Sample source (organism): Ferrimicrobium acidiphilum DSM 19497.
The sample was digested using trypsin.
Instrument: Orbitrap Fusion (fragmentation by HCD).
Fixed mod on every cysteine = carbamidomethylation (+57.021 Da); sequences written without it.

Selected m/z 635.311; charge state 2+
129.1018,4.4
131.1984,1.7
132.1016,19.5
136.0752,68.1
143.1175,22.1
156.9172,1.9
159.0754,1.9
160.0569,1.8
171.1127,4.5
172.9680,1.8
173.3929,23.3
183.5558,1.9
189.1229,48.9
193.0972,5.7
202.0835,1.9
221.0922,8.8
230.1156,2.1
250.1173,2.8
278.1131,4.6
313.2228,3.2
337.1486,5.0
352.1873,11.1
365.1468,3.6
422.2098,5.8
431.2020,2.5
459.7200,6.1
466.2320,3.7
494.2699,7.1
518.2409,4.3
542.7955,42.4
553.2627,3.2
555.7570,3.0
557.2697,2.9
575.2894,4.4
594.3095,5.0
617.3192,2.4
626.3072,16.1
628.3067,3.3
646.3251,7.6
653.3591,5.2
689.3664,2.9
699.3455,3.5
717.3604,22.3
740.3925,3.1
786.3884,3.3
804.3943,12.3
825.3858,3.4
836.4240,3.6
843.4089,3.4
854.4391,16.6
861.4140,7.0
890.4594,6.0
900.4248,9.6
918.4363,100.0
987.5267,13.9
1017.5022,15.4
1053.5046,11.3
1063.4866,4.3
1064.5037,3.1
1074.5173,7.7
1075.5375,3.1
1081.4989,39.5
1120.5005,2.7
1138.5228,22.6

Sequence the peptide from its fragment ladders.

The precursor at m/z 635.311, charge 2+, has a neutral mass of 1268.607 Da.

y series, read from the C-terminus, starting from water plus a proton (19.018):
y1 132.1016: +113.0838 = L/I
y2 189.1229: +57.0213 = G
y3 352.1873: +163.0644 = Y
y? 466.2320: +114.0447 = tentatively N, or G + G
y? 553.2627: +87.0307 = S
What is left from the last y ion to MH+: 716.35 = residues not identified by this step

Stepping through the b ions from the N-terminus, beginning from a proton (1.007):
b? 313.2228: +312.2155 = tentatively R + R
b? 575.2894: +262.0666 = a gap that fits D + M(+15.99), or M + M (order open)
b? 646.3251: +71.0357 = A
b? 717.3604: +71.0353 = A
b? 804.3943: +87.0339 = S
b? 861.4140: +57.0197 = G
b? 918.4363: +57.0223 = G
b? 1081.4989: +163.0626 = Y
b? 1138.5228: +57.0239 = G
The last b ion falls 113.08 short of MH+ minus water, which corresponds to L/I

Together the steps give {312.2155}{262.0666}AASGGYGL, with each open stretch written as its mass. Read L as L or I.

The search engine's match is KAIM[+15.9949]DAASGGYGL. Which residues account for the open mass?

- KAI: calculated 312.216, observed 312.2155
- M[+15.9949]D: calculated 262.062, observed 262.0666
Whole peptide: calculated 1268.607 Da, measured 1268.607.

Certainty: near certain
Fragment assignments: 918.4363 [b10+]; 136.0752 [Imm-Y]; 189.1229 [y2+]; 1081.4989 [b11+]; 1138.5228 [b12+]; 717.3604 [b7+]; 132.1016 [y1+]; 854.4391 [b10-CH4SO+]; 626.3072 [p-H2O++]; 1017.5022 [b11-CH4SO+]; 804.3943 [b8+]; 1053.5046 [a11+]; 352.1873 [y3+]; 900.4248 [b10-H2O+]; 221.0922 [GY internal]; 1074.5173 [b12-CH4SO+]; 646.3251 [b6+]; 861.4140 [b9+]; 459.7200 [b10++]; 422.2098 [b9-H2O++]; 193.0972 [GY-CO internal]; 653.3591 [b7-CH4SO+]; 278.1131 [GGY internal]; 171.1127 [y2-H2O+]; 575.2894 [b5+]; 1063.4866 [b11-H2O+]; 466.2320 [y5+]; 365.1468 [SGGY internal]; 699.3455 [b7-H2O+]; 843.4089 [b9-H2O+]; 786.3884 [b8-H2O+]; 628.3067 [b6-H2O+]; 553.2627 [y6+]; 313.2228 [b3+]; 740.3925 [b8-CH4SO+]; 689.3664 [a7+]; 557.2697 [b5-H2O+]; 1120.5005 [b12-H2O+]; 230.1156 [AAS internal]; 202.0835 [SGG internal]; 159.0754 [AS internal]